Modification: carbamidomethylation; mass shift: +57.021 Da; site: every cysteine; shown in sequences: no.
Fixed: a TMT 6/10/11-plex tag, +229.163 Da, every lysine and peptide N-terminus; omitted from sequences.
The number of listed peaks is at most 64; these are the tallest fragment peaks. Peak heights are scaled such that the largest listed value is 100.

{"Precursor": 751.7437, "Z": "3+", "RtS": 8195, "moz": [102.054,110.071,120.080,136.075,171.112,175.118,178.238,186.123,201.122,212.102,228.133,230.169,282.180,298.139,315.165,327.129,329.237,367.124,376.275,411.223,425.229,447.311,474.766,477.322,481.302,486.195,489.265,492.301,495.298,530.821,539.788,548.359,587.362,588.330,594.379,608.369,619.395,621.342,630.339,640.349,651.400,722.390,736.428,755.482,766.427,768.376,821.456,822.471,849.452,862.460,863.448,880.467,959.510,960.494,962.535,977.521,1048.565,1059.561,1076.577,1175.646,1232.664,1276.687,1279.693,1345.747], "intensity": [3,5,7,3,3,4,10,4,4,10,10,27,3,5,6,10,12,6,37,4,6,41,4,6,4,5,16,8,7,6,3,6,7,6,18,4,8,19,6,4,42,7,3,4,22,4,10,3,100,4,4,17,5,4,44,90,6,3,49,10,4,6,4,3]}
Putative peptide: VYEEVLNVTPNDGFAK
Reliability: 99%
Mods: only the fixed ones
Molecular formula: C97[13C]8H163N21[15N]2O31
Theoretical neutral mass: 2252.2094 Da
Cleavages seen: 14 of 15
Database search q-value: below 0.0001
Taxon: Felis catus
Precursor neutral mass: 2252.209 Da
Fragment assignments: [(102.054, "Imm-E"), (120.080, "Imm-F"), (136.075, "Imm-Y"), (201.122, "VT internal"), (212.102, "PN internal"), (228.133, "LN internal"), (230.169, "tag ion"), (315.165, "NVT internal"), (327.129, "PND internal"), (329.237, "b1"), (376.275, "y1"), (447.311, "y2"), (489.265, "y7++"), (492.301, "b2"), (539.788, "y8++"), (594.379, "y3"), (621.342, "b3"), (651.400, "y4"), (766.427, "y5"), (821.456, "a5"), (849.452, "b5"), (862.460, "y6-H2O"), (863.448, "y6-NH3"), (880.467, "y6"), (959.510, "y7-H2O"), (960.494, "y7-NH3"), (962.535, "b6"), (977.521, "y7"), (1059.561, "b7-NH3"), (1076.577, "b7"), (1175.646, "b8"), (1276.687, "b9")]

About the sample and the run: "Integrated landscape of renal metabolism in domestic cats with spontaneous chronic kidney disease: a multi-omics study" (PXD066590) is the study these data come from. The sample comes from Felis catus. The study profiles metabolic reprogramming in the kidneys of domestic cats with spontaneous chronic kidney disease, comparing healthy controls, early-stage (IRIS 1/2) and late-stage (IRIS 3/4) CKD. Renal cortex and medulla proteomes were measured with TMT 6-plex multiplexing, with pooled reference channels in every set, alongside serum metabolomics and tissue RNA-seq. Conditions of this sample: material: kidney cortex. The proteins underwent trypsin digestion. MS instrument: Orbitrap Fusion Lumos.